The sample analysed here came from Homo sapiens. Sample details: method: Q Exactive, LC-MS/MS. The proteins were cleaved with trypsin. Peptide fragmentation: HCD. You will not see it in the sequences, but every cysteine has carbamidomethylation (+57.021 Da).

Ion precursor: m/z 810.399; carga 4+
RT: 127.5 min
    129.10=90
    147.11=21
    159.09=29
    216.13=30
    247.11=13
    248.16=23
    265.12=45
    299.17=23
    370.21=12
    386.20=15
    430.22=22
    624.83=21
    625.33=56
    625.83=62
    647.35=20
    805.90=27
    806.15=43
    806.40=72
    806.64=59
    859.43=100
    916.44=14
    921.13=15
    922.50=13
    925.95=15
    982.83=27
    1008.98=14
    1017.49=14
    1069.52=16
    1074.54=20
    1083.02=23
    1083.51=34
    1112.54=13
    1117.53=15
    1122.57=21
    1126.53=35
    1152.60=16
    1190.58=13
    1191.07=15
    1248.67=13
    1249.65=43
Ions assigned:
y1: 147.11
y2: 248.16
y6: 647.35
y8: 859.43
y8²⁺: 430.22
y26³⁺: 982.83
b17²⁺: 1017.49
b18²⁺: 1083.02
b19²⁺: 1126.53
b20²⁺: 1190.58
y1-H2O: 129.10
b15-H2O²⁺: 916.44
b17-NH3²⁺: 1008.98
b19-H2O²⁺: 1117.53
a2: 265.12
precursor-H2O⁴⁺: 805.90
precursor-NH3⁴⁺: 806.15
int SK: 216.13
W immonium: 159.09
precursor-NH3⁴⁺ 13C: 806.40
precursor-NH3⁴⁺ 13C2: 806.64
b18²⁺ 13C: 1083.51
ID: EYWENLRIASGRPYNPSMSKPDGWGVTK
Estimated probability: 0.90
Modifications: none | Chemical formula: C145H216N40O43S | Calculated monoisotopic mass: 3237.5666 Da | Intensity explained: 66% | Bond coverage: 8 of 27 | Protein match: Betaine--homocysteine S-methyltransferase 1 (BHMT, Q93088) | Protein's organism: Homo sapiens | Precursor neutral mass: 3237.567 Da | Order taken from the database: E1-Y2, W3-S17, P21-D22, G23-V26